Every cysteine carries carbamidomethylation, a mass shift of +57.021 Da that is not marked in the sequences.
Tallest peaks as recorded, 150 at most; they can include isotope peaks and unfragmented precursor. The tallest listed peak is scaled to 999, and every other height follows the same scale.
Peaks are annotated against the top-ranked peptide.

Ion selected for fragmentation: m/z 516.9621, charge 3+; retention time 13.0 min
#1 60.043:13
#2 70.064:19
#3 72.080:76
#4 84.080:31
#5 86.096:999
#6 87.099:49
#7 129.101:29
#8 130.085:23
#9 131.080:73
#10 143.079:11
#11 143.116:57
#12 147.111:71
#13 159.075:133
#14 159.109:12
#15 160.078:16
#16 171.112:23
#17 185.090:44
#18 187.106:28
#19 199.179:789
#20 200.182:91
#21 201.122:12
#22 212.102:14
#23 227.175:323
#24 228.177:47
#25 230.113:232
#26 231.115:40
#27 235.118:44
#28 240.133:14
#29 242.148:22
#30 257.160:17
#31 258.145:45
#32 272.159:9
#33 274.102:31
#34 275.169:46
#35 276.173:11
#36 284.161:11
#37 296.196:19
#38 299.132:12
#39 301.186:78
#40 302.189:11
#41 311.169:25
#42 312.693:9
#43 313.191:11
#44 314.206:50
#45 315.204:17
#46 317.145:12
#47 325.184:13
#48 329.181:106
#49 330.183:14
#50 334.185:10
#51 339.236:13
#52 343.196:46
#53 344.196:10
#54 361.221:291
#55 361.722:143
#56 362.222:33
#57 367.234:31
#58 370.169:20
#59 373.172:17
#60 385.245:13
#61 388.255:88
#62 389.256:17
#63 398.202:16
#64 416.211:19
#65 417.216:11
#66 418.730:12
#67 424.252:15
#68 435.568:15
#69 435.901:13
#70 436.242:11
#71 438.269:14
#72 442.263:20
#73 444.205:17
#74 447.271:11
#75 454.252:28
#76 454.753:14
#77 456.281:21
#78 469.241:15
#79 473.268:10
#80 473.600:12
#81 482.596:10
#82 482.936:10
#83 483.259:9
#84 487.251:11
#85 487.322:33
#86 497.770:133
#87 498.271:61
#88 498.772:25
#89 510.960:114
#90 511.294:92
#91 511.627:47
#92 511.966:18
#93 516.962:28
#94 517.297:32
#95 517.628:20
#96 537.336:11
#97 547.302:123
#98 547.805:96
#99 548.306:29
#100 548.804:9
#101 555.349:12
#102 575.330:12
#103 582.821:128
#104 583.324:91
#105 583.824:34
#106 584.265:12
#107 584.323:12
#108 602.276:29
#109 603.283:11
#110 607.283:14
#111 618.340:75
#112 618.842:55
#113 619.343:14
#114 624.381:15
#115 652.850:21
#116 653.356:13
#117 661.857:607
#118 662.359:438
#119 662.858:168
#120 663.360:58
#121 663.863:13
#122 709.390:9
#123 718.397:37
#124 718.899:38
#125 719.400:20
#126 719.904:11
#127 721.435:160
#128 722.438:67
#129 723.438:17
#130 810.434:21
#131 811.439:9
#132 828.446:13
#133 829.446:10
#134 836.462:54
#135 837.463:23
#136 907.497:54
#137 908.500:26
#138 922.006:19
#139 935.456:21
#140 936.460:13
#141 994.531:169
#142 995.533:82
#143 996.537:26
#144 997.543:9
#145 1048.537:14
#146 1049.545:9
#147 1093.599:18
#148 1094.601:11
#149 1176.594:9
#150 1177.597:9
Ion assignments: 147.111 y(1) +K; 275.169 y(2) +Q; 388.255 y(3) +I; 487.322 y(4) +V; 624.381 y(5) +H; 312.693 y(5)(2+); 721.435 y(6) +P; 361.221 y(6)(2+); 836.462 y(7) +D; 418.730 y(7)(2+); 907.497 y(8) +A; 454.252 y(8)(2+); 994.531 y(9) +S; 497.770 y(9)(2+); 1093.599 y(10) +V; 547.302 y(10)(2+); 582.821 y(11)(2+) +A; 618.340 y(12)(2+) +A; 661.857 y(13)(2+) +S; 718.397 y(14)(2+) +L; 227.175 b(2) +LL; 314.206 b(3) +S; 385.245 b(4) +A; 456.281 b(5) +A; 555.349 b(6) +V; 828.446 b(9) +SAD; 129.101 y(1)-H2O; 130.085 y(1)-NH3; 257.160 y(2)-H2O; 258.145 y(2)-NH3; 652.850 y(13)-H2O(2+); 709.390 y(14)-H2O(2+); 296.196 b(3)-H2O; 367.234 b(4)-H2O; 438.269 b(5)-H2O; 537.336 b(6)-H2O; 810.434 b(9)-H2O; 199.179 a(2); 510.960 precursor-H2O(3+); 516.962 precursor(3+); 131.080 internal SA-CO; 143.079 internal AA; 143.116 internal AV-CO; 159.075 internal SA; 171.112 internal AV; 187.106 internal VS; 201.122 internal LS; 212.102 internal SAA-H2O; 230.113 internal SAA; 235.118 internal PH; 242.148 internal IQ; 272.159 internal LSA; 274.102 internal SAD; 329.181 internal SAAV; 334.185 internal PHV; 343.196 internal LSAA; 373.172 internal VSAD; 447.271 internal PHVI; 575.330 internal PHVIQ; 60.043 immonium S; 70.064 immonium P; 72.080 immonium V; 84.080 immonium K-NH3; 86.096 immonium L/I; 87.099 immonium L/I M+1; 160.078 internal SA M+1; 200.182 a(2) M+1; 228.177 b(2) M+1; 231.115 internal SAA M+1; 276.173 y(2) M+1; 330.183 internal SAAV M+1; 344.196 internal LSAA M+1; 361.722 y(6)(2+) M+1; 362.222 y(6)(2+) M+2; 389.256 y(3) M+1; 454.753 y(8)(2+) M+1; 498.271 y(9)(2+) M+1; 498.772 y(9)(2+) M+2; 511.294 precursor-H2O(3+) M+1; 511.627 precursor-H2O(3+) M+2; 511.966 precursor-H2O(3+) M+3; 517.297 precursor(3+) M+1; 517.628 precursor(3+) M+2; 547.805 y(10)(2+) M+1; 548.306 y(10)(2+) M+2; 548.804 y(10)(2+) M+3; 583.324 y(11)(2+) M+1; 583.824 y(11)(2+) M+2; 584.323 y(11)(2+) M+3; 618.842 y(12)(2+) M+1; 619.343 y(12)(2+) M+2; 653.356 y(13)-H2O(2+) M+1; 662.359 y(13)(2+) M+1; 662.858 y(13)(2+) M+2; 663.360 y(13)(2+) M+3; 718.899 y(14)(2+) M+1; 719.400 y(14)(2+) M+2; 719.904 y(14)(2+) M+3; 722.438 y(6) M+1; 723.438 y(6) M+2; 811.439 b(9)-H2O M+1; 829.446 b(9) M+1; 837.463 y(7) M+1; 908.500 y(8) M+1; 995.533 y(9) M+1; 996.537 y(9) M+2; 997.543 y(9) M+3; 1094.601 y(10) M+1
Suggested sequence: LLSAAVSADPHVIQK
Reliability: secure
Mods: none | Elemental formula: C69H117N19O21 | Calculated monoisotopic mass: 1547.8671 Da | Explained intensity: 92% | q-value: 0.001 | Termini: one end was not made by the enzyme

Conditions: The analysed material came from Sus scrofa domesticus. Experimental condition: strain: Large White x Landrace crossbred sows; time: day 6 after onset of estrus or insemination; method: Agilent 6550 Q-TOF, reversed-phase C18, positive ESI, auto MS/MS. Cleaved with trypsin. Fragmentation method: CID.